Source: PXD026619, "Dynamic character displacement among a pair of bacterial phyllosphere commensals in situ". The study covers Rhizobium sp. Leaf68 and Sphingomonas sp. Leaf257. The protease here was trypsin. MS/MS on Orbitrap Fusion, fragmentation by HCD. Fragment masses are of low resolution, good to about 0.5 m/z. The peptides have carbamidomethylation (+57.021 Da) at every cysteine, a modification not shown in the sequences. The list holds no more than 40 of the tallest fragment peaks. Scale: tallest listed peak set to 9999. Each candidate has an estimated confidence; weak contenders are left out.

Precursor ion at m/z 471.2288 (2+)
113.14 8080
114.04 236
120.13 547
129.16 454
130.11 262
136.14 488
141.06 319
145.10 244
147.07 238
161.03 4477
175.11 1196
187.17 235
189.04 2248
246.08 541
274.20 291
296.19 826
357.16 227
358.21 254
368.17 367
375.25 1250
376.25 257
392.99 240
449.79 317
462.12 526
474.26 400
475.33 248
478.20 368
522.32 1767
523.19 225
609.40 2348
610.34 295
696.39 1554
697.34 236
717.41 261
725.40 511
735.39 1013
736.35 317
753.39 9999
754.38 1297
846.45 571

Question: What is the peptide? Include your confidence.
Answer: GMGSSFTVR (near certain)

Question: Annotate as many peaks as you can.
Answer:
- immonium F, 120.13
- a2, 161.03
- y1, 175.11
- b2, 189.04
- b3, 246.08
- y2, 274.20
- y5-H2O²⁺, 296.19
- y3-H2O, 357.16
- y3-NH3, 358.21
- y3, 375.25
- y3 isotope, 376.25
- y4, 522.32
- y4 isotope, 523.19
- y5, 609.40
- y5 isotope, 610.34
- y6, 696.39
- y6 isotope, 697.34
- y7-H2O, 735.39
- y7, 753.39
- y7 isotope, 754.38